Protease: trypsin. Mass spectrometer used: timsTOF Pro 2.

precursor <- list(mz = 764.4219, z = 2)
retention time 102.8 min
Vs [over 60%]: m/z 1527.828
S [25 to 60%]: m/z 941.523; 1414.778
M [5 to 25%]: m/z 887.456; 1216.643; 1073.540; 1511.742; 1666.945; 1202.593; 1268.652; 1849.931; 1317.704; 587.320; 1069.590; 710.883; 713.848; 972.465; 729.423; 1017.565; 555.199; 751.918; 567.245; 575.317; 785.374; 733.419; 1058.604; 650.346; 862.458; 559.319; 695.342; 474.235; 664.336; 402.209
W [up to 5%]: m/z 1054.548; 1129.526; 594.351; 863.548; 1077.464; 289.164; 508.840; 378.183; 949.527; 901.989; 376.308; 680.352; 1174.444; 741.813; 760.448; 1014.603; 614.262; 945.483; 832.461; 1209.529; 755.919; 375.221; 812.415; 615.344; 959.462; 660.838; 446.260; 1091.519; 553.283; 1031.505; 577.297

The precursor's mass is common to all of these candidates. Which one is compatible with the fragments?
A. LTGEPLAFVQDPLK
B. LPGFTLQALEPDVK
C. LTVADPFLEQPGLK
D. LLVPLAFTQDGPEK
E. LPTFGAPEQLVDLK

It's E: LPTFGAPEQLVDLK.

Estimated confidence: very high
Annotated peaks: y3 (375.221), int(PTFGA) (474.235), b6 (587.320), y12-H2O++ (650.346), precursor-NH3++ (755.919), y8 (941.523), b10 (1054.548), y10 (1069.590), y11 (1216.643), b12 (1268.652), y12 (1317.704), y13 (1414.778)